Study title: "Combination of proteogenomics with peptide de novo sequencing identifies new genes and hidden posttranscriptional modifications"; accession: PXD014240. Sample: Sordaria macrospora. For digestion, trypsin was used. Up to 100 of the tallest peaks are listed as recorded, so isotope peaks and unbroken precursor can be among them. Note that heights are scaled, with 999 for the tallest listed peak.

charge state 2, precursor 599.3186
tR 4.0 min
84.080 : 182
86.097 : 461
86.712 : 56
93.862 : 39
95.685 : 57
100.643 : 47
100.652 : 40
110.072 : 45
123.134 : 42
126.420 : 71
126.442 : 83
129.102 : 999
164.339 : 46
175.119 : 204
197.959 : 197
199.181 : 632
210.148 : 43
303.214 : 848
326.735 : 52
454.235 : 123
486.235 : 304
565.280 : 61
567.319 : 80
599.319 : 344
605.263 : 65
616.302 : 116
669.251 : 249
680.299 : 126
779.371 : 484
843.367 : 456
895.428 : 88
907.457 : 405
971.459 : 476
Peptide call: LIKYDM[+15.9949]DKR
Estimated probability: 0.99
Mods: oxidation on M6
Formula: C52H88N14O16S
Monoisotopic mass: 1196.6223 Da
Precursor mass error: +0.3 ppm
Bond coverage: 6 of 8
Protein: Attractin/MKLN-like beta-propeller domain-containing protein (SMACR_08932, A0A8S8ZS68)
Species: Sordaria macrospora
Measured neutral mass: 1196.623 Da
Order not shown by the fragments: M6-D7
Matched peaks:
- 84.080: imm K-17
- 86.097: imm L/I
- 175.119: y1
- 199.181: a2
- 303.214: y2
- 454.235: y7-64(2+)
- 486.235: y7(2+)
- 565.280: y4
- 567.319: parent-64(2+)
- 599.319: parent(2+)
- 616.302: y5-64
- 680.299: y5
- 779.371: y6-64
- 843.367: y6
- 895.428: b7
- 971.459: y7